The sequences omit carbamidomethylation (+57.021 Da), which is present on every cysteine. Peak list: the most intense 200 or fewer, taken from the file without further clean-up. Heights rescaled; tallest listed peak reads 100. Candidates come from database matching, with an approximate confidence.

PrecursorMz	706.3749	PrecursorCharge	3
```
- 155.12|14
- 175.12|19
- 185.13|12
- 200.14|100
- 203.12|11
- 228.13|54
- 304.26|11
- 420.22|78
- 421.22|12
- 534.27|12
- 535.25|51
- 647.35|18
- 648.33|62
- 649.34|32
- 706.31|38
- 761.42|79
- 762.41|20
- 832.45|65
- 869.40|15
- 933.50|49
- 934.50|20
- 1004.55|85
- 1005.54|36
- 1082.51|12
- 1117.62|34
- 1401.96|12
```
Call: NIEEGGSLSIIATALIDTGSR (0.99)
Modified residues: none
Chemical formula: C89H153N25O34
Cleavages seen: 10 of 20
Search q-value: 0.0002
Observed mass: 2116.103 Da
Explained peaks:
a2	200.14
y10	1004.55
y7	761.42
y4	420.22
y8	832.45
y6	648.33
b2	228.13
y5	535.25
y9	933.50
y11	1117.62
y6 isotope	649.34
y9 isotope	934.50
y1	175.12
b9-H2O	869.40
IA internal	185.13
y4 isotope	421.22

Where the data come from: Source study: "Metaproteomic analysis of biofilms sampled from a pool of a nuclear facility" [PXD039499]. Sample conditions: organism: biofilm bacterial community (Sphingomonas, Caulobacter, Acidovorax); material: biofilm scraped from pool wall; setting: storage pool for radioactive materials in a nuclear facility. The digestion used trypsin. Measurements were performed with Q Exactive HF as the instrument.